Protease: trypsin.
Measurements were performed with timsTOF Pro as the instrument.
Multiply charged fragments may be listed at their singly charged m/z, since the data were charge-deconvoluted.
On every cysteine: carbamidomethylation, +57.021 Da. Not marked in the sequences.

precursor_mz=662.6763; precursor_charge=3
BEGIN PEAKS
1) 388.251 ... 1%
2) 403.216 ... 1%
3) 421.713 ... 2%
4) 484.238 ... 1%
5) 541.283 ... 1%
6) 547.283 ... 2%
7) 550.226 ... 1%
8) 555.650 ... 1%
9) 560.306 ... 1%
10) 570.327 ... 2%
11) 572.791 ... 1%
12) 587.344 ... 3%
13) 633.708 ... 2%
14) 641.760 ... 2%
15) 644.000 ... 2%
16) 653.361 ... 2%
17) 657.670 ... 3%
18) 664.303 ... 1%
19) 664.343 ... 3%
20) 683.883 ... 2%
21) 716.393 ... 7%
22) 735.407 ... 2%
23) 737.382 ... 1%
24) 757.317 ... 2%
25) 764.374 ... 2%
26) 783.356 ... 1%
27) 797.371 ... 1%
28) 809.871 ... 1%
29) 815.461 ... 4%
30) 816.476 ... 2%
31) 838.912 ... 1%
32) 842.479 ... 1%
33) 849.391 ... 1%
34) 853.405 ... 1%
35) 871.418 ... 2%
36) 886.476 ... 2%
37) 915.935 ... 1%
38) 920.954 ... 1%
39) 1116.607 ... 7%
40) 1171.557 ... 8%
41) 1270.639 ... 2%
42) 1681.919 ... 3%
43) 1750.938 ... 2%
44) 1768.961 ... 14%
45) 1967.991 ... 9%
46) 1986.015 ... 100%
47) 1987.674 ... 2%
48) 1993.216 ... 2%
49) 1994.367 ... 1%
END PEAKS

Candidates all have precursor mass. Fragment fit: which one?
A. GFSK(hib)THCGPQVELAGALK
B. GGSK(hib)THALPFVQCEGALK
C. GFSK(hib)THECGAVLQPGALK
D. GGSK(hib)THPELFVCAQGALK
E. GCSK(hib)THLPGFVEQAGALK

(E)
Ion matches (b and y): 2 for A, 1 for B, 1 for C, 2 for D and 13 for E.

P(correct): 0.90
Peaks accounted for: y4 = 388.251, y6 = 587.344, y7 = 716.393, y8 = 815.461, y11 = 1116.607, y13^2 = 683.883, y15 = 1681.919, y16 = 1768.961, b6 = 757.317, b8^2 = 484.238, b10 = 1171.557, b11 = 1270.639, b13^2 = 764.374, y6-17 = 570.327, y16-18 = 1750.938, precursor = 1986.015, SK(hib)T internal = 403.216